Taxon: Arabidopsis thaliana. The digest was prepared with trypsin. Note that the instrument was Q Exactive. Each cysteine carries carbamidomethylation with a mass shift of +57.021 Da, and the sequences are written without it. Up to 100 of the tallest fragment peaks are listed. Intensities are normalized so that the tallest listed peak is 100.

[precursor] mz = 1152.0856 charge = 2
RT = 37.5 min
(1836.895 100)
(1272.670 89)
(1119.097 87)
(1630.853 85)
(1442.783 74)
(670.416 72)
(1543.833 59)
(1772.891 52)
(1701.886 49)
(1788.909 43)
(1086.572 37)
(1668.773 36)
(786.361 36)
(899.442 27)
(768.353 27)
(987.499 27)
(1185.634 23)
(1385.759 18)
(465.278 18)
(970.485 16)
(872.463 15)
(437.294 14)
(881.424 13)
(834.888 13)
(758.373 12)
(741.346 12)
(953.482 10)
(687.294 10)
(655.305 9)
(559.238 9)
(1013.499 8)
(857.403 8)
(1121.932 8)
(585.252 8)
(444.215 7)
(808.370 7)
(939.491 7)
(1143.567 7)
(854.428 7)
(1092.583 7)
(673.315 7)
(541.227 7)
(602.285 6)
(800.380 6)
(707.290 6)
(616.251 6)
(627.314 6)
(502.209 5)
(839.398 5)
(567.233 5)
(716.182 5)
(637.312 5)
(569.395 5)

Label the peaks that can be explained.
b6-NH3 585.252 | b6 602.285 | b7-H2O 655.305 | y6 670.416 | b7 673.315 | y8 872.463 | y9-NH3 970.485 | y9 987.499 | b11-H2O 1013.499 | y10 1086.572 | prec-NH3^2+ 1143.567 | y11 1185.634 | y12 1272.670 | y13 1385.759 | y14 1442.783 | y15 1543.833 | y16 1630.853 | y17 1701.886 | y18 1788.909

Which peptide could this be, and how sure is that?
SLADQSASTGISVVDSDPIDVVK (near certain, 99%)